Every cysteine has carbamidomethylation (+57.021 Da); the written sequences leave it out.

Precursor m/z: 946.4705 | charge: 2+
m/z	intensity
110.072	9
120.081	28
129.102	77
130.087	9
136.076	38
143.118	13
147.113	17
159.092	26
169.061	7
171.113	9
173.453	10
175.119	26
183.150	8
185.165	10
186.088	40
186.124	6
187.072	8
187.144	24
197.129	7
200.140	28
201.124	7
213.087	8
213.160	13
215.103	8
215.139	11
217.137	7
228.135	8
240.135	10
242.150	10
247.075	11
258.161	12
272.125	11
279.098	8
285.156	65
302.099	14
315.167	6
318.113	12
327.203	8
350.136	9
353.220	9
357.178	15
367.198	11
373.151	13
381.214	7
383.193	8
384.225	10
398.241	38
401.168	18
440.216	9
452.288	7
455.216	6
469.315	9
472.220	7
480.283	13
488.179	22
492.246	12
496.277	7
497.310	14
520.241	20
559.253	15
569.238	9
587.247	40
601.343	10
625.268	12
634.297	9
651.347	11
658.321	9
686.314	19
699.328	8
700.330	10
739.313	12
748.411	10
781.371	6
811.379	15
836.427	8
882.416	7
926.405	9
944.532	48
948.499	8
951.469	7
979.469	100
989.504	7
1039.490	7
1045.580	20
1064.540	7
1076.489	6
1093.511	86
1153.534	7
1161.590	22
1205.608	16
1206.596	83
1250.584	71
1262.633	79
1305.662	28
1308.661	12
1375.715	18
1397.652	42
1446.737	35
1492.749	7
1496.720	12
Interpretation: MDAKPGDLILVMSGDAMK [90%]
PTMs: none
Chemical formula: C80H138N20O26S3
Explained intensity: 10%
Stretches of unproven order: M1-D2, P5-I9, L10-V11, M12-M17
What each peak is: y1-H2O+ (129.102) | y1-NH3+ (130.087) | y1+ (147.113) | b2+ (247.075) | b3+ (318.113) | y7+ (739.313) | y9+ (951.469) | y14+ (1446.737)
Probable co-eluting peptide: VDGEWVINPTFAQMER (2+, m/z 946.45): y1+ (175.119) | b2+ (215.103) | b3+ (272.125) | b4+ (401.168) | b5+ (587.247) | y5+ (634.297) | b6+ (686.314) | y6+ (781.371) | y7+ (882.416) | y8+ (979.469) | y9+ (1093.511) | y10+ (1206.596) | y11+ (1305.662)

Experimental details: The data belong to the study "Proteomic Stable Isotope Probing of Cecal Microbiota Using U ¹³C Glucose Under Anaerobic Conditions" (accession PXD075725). Experimental condition: organism: mouse cecal microbiota; treatment: 100% U-13C glucose labelling; medium: deoxygenated M9 medium with 0.3 g/L sodium thioglycolate; setting: anaerobic incubation. Enzyme: trypsin. Recorded with HCD fragmentation (instrument: Orbitrap Fusion Lumos).